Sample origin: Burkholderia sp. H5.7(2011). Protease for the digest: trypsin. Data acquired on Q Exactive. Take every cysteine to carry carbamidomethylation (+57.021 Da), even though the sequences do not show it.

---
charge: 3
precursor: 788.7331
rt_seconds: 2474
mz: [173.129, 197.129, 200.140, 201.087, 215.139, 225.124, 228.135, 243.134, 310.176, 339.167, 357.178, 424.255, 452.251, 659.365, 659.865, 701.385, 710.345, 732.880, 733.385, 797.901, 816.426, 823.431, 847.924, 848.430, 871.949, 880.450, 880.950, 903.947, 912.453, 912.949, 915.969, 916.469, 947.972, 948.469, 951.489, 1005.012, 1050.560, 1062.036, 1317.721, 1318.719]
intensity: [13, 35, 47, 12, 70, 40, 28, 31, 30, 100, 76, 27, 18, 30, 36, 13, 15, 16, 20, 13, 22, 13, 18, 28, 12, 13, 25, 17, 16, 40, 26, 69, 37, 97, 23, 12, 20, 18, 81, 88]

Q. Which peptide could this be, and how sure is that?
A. ELNIAETEM[+15.9949]PGLVQIRDEYK
Est. probability: 99%

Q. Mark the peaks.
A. [(200.140, "int LN-CO"), (201.087, "int AE"), (215.139, "a2"), (225.124, "b2-H2O"), (228.135, "int LN"), (243.134, "b2"), (310.176, "y2"), (339.167, "b3-H2O"), (357.178, "b3"), (452.251, "b4-H2O"), (659.365, "y11++"), (659.865, "y11++ 13C"), (710.345, "y5"), (732.880, "y12++"), (733.385, "y12++ 13C"), (823.431, "y6"), (847.924, "y14++"), (848.430, "y14++ 13C"), (880.450, "y15-CH4SO++"), (880.950, "y15-CH4SO++ 13C"), (912.453, "y15++"), (915.969, "y16-CH4SO++"), (947.972, "y16++"), (951.489, "y7"), (1050.560, "y8"), (1317.721, "y11"), (1318.719, "y11 13C")]